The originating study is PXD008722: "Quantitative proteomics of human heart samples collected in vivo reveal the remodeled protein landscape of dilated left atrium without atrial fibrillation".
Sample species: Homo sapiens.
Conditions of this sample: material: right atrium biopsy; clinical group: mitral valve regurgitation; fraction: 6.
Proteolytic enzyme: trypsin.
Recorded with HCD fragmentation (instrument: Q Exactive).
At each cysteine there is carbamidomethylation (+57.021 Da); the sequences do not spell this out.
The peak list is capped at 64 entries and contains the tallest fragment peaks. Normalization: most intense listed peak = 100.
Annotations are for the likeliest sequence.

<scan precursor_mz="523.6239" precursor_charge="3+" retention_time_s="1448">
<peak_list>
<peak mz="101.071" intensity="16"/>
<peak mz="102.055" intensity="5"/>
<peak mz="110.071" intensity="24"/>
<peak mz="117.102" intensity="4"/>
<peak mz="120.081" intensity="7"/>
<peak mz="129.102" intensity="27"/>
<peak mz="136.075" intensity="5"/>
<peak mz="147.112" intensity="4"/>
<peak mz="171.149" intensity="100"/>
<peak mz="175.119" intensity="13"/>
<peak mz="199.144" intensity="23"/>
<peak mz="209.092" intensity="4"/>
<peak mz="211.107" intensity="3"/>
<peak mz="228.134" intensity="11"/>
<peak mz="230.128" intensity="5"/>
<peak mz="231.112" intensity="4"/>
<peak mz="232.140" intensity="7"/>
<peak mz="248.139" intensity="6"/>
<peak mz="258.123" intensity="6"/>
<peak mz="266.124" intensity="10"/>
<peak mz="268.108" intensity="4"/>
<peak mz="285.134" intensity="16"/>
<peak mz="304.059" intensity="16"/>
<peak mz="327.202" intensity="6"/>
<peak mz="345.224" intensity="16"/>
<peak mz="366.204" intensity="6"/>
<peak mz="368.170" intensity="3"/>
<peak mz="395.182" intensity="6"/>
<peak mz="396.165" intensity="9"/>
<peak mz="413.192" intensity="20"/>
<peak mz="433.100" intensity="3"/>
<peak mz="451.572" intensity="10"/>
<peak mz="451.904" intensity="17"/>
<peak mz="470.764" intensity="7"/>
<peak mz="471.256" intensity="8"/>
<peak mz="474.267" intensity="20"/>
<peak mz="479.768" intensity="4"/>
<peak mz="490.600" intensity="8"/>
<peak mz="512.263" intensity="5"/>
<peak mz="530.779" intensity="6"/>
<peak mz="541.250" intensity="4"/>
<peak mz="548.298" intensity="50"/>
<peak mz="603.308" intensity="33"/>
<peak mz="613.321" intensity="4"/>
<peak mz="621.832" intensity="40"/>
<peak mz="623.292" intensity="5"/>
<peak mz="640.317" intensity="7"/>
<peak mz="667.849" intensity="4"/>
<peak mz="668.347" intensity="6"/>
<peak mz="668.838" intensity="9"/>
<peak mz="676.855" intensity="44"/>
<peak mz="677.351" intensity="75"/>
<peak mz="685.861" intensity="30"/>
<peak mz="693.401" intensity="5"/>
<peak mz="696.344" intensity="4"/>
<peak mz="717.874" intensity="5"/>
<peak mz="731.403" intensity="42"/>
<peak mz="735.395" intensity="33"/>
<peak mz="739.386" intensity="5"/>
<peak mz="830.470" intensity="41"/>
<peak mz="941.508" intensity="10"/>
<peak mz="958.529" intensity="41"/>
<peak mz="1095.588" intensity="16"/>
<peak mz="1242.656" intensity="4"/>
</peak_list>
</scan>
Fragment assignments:
- 175.12: y1
- 232.14: y2
- 345.22: y3
- 603.31: y5
- 731.40: y6
- 366.20: y6++
- 830.47: y7
- 958.53: y8
- 479.77: y8++
- 1242.66: y10
- 621.83: y10++
- 685.86: y11++
- 735.40: y12++
- 490.60: y12+++
- 199.14: b2
- 327.20: b3
- 474.27: b4
- 739.39: b6
- 1095.59: b9
- 548.30: b9++
- 941.51: y8-NH3
- 470.76: y8-H2O++
- 471.26: y8-NH3++
- 613.32: y10-NH3++
- 676.86: y11-H2O++
- 677.35: y11-NH3++
- 171.15: a2
- 228.13: VQ internal
- 266.12: HQ internal
- 285.13: FH internal
- 413.19: QFH internal
- 512.26: VQFH internal
- 541.25: QFHQ internal
- 101.07: imm Q
- 102.06: imm E
- 110.07: imm H
- 120.08: imm F
Rank 1: VVQFHQVKEELGR (0.99)
Mods: none
Molecular formula: C70H113N21O20
Mass error: +1.8 ppm
Matched intensity: 81%
Bonds covered: 12 of 12
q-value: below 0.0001
Protein match: Coiled-coil domain-containing protein 141 (CCDC141, Q6ZP82)
Residues: 789-801
Residues whose order the peaks leave open: none